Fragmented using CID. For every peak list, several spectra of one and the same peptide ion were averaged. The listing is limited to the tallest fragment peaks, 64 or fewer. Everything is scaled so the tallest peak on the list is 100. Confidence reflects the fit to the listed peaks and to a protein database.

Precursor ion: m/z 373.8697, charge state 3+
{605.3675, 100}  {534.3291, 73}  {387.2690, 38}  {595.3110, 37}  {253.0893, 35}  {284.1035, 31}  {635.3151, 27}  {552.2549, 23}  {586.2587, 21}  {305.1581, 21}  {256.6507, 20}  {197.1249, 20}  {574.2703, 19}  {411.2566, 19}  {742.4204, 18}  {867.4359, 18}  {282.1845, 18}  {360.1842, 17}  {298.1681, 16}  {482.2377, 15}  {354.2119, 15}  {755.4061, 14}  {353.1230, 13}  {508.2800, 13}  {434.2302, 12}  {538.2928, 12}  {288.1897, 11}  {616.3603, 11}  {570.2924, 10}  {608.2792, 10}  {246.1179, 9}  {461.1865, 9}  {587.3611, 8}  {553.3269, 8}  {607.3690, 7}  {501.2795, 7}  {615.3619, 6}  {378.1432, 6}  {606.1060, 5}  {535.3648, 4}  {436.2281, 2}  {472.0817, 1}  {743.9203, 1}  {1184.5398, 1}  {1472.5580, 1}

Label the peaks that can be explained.
605.3675 y_5, 534.3291 y_4, 387.2690 y_3, 586.2587 b_5, 742.4204 y_6, 288.1897 y_2

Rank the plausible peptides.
{"YVDHAFVLR": "99%"}